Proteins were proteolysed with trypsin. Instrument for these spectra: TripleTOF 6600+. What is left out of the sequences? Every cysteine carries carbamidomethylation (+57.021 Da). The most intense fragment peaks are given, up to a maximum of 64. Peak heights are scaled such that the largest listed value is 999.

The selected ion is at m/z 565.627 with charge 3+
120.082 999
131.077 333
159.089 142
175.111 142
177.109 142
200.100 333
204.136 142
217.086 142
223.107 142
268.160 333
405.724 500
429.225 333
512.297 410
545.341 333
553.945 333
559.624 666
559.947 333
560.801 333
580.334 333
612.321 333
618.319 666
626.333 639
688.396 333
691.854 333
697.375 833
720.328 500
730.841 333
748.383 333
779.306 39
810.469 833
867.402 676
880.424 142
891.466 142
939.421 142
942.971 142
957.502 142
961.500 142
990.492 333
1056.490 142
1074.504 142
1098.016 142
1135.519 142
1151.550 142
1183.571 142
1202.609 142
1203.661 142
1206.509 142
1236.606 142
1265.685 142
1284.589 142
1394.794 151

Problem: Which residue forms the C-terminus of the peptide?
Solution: Arginine, written R.

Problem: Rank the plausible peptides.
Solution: QAIFDYFLANIHSR (very strong)

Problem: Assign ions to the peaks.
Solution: 120.082 -> immonium F | 200.100 -> b2+ | 512.297 -> y4+ | 559.624 -> precursor-H2O+++ | 559.947 -> precursor-NH3+++ | 560.801 -> y9++ | 618.319 -> y10++ | 626.333 -> y5+ | 691.854 -> y11++ | 697.375 -> y6+ | 720.328 -> b6-H2O+ | 748.383 -> y12++ | 810.469 -> y7+ | 867.402 -> b7-H2O+ | 1183.571 -> b10+